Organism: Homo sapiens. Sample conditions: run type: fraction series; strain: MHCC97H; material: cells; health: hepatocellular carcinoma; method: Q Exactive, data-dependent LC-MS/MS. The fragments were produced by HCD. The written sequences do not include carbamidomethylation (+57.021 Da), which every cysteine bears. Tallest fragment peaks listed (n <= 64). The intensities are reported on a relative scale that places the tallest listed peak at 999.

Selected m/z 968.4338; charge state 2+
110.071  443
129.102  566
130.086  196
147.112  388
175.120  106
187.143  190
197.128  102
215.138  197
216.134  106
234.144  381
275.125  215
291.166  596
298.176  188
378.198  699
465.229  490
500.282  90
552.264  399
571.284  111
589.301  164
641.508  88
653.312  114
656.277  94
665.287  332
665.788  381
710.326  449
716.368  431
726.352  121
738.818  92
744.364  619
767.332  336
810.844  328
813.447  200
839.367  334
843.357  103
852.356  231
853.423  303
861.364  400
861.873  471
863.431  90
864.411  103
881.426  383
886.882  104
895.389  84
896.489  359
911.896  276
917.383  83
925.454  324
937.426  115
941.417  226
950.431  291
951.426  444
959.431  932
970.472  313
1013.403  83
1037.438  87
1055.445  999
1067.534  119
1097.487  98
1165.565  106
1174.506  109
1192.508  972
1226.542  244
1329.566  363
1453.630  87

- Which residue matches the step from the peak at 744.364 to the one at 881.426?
  For a gap of 137.062, the match is histidine (H), with residue mass 137.059.

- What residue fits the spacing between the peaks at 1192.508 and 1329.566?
  The residue matching the gap of 137.058 is histidine (H), residue mass 137.059.

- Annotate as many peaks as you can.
  1055.45 is y(11); 1192.51 is y(12); 959.43 is parent-H2O++; 378.20 is y(4); 744.36 is b(7); 291.17 is y(3); 129.10 is y(1)-H2O; 465.23 is y(5); 710.33 is y(8); 110.07 is immonium H; 716.37 is a(7); 861.36 is y(17)++; 552.26 is y(6); 147.11 is y(1); 881.43 is b(8); 234.14 is y(2); 665.79 is y(13)++ iso1; 1329.57 is y(13); 767.33 is y(15)++; 839.37 is y(9); 665.29 is y(13)++; 810.84 is y(16)++; 950.43 is b(9)-H2O; 911.90 is y(18)++; 1226.54 is b(11); 852.36 is y(17)-H2O++; 275.13 is internal HH; 215.14 is b(2); 130.09 is y(1)-NH3; 187.14 is a(2); 298.18 is b(3)-H2O; 589.30 is b(6)-H2O; 726.35 is b(7)-H2O; 653.31 is y(7); 1174.51 is y(12)-H2O; 216.13 is y(2)-H2O; 197.13 is b(2)-H2O; 1097.49 is b(10); 656.28 is y(13)-H2O++; 738.82 is y(14)++; 1453.63 is b(14)-H2O; 1037.44 is y(11)-H2O; 895.39 is b(18)++

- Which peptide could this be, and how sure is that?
  LTTSGFHHSEEGTSSSGSK
How sure: secure